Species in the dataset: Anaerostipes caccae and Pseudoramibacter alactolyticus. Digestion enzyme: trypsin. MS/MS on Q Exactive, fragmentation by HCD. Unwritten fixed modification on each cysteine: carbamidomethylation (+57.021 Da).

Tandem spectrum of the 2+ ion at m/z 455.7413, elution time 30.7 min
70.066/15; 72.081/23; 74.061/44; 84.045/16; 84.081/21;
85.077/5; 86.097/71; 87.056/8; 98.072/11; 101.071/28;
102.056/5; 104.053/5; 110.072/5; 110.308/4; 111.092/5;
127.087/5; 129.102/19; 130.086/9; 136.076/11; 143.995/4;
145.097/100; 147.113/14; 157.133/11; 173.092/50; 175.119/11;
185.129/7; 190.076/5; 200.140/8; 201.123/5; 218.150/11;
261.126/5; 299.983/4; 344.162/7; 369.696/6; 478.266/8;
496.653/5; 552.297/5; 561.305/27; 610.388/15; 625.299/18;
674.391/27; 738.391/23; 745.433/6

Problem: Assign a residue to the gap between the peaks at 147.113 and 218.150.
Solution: A gap of 71.037 fits alanine (A), residue mass 71.037.

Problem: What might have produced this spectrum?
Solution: TALM[Oxidation]M[Oxidation]LAK
Match probability: 0.99

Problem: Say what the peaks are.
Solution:
147.113: y1
218.150: y2
478.266: y4
625.299: y5
738.391: y6
369.696: y6²⁺
173.092: b2
129.102: y1-H2O
130.086: y1-NH3
200.140: y2-H2O
201.123: y2-NH3
561.305: y5-CH4SO
674.391: y6-CH4SO
74.061: a1
145.097: a2
157.133: AL-CO internal
185.129: AL internal
261.126: LM[Oxidation] internal
84.081: imm(K-NH3)
86.097: imm(L/I)
104.053: imm(M)

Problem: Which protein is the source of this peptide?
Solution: 4Fe-4S binding domain protein (HMP0721_1831, E6MIJ6, Pseudoramibacter alactolyticus), residues 411 to 418.

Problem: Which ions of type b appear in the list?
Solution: b2.